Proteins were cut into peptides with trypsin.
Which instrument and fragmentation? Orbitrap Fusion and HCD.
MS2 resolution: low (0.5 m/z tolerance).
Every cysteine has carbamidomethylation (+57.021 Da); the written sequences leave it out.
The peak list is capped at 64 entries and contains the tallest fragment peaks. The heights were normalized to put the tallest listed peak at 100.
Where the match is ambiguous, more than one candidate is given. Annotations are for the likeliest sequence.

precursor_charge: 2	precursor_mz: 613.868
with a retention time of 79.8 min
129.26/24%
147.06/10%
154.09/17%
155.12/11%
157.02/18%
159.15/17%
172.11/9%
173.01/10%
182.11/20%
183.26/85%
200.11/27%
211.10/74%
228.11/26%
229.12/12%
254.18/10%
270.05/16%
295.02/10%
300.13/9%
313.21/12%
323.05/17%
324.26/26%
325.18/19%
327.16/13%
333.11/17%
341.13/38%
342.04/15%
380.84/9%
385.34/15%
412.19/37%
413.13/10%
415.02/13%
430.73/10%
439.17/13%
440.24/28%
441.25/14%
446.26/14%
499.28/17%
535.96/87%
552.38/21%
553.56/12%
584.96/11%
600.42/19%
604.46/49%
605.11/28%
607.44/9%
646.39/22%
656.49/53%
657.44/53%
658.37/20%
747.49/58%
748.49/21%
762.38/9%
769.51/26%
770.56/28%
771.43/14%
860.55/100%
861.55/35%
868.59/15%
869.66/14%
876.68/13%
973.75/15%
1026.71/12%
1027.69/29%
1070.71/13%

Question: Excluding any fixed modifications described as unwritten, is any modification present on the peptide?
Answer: No, nothing to report.

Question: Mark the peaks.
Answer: 129.26 [a2+]; 157.02 [b2+]; 254.18 [b3+]; 385.34 [y3+]; 499.28 [y4+]; 535.96 [y9++]; 604.46 [p-H2O++]; 646.39 [y5+]; 747.49 [y6+]; 748.49 [y6+ isotope]; 860.55 [y7+]; 861.55 [y7+ isotope]; 973.75 [y8+]; 1070.71 [y9+]

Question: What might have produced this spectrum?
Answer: {"GVPIITFNPLR": 0.99}

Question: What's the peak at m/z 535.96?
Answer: m/z 535.96 is y9++: the last 9 residues (PIITFNPLR), charge 2+.

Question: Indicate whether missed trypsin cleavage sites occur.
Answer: No.

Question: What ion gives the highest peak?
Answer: The ion y7+ gives the peak at m/z 860.55; it corresponds to the last 7 residues (ITFNPLR), charge 1+.

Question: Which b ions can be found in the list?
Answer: b2 and b3.